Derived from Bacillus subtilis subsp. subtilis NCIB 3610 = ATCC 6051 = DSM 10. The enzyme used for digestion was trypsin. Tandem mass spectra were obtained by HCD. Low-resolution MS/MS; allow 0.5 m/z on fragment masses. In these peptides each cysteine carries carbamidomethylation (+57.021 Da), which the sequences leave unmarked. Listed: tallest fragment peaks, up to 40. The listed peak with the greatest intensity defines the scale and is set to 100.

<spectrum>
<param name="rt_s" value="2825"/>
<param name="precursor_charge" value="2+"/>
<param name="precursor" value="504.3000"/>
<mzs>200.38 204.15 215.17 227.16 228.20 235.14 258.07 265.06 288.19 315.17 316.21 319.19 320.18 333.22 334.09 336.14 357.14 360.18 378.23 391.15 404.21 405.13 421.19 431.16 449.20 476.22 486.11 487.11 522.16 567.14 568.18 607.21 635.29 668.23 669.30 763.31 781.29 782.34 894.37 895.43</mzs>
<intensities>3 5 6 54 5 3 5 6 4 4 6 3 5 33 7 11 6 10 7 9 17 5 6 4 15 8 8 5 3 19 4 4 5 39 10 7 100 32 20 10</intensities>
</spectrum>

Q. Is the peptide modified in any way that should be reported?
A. Negative.

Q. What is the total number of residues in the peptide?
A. The peptide is 8 residues long.

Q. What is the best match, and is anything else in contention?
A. LLLTYAWK
Match confidence: high
Alternative assignments: none found

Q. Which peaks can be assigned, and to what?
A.
781.29 → y6+
227.16 → b2+
668.23 → y5+
333.22 → y2+
782.34 → y6+ iso1
894.37 → y7+
567.14 → y4+
404.21 → y3+
669.30 → y5+ iso1
895.43 → y7+ iso1
391.15 → y6++
763.31 → y6-H2O+
316.21 → y2-NH3+
405.13 → y3+ iso1
568.18 → y4+ iso1
315.17 → y2-H2O+

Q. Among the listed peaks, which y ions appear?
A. y2, y3, y4, y5, y6 and y7.

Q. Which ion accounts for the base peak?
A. The signal at m/z 781.29 is annotated y6+: the last 6 residues (LTYAWK), charge 1+.

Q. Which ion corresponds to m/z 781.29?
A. That peak, m/z 781.29, is y6+: the last 6 residues (LTYAWK), charge 1+.